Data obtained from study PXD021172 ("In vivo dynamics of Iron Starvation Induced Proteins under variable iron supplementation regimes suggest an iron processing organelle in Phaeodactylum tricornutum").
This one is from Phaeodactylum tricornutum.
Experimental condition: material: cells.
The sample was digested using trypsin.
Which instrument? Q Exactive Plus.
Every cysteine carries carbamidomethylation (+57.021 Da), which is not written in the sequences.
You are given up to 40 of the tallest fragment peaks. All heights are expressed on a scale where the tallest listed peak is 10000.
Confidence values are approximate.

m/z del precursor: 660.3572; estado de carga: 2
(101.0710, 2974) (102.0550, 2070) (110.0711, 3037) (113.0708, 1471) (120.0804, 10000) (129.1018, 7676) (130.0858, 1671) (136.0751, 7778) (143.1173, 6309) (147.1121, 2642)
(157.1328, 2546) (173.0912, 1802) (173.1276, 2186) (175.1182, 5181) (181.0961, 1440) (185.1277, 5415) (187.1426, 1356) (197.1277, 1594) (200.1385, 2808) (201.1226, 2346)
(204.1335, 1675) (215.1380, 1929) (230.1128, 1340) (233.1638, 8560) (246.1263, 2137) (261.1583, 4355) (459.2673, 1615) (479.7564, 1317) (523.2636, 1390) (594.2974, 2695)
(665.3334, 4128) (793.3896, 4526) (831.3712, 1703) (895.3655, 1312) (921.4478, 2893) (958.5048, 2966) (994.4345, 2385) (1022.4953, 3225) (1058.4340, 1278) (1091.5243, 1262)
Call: LALTQQAASNFR, probability 99%
Mods: none | Molecular formula: C57H94N18O18 | Explained intensity: 37% | Bonds covered: 8 of 11 | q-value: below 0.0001 | Taxon: Phaeodactylum tricornutum | Observed mass: 1318.700 Da | Residues whose order the peaks leave open: L1-A2, S9-F11
Fragment annotation: 101.0710 -> Imm-Q | 120.0804 -> Imm-F | 157.1328 -> a2 | 175.1182 -> y1 | 185.1277 -> b2 | 230.1128 -> internal-AAS | 523.2636 -> y4 | 594.2974 -> y5 | 665.3334 -> y6 | 793.3896 -> y7 | 921.4478 -> y8 | 1022.4953 -> y9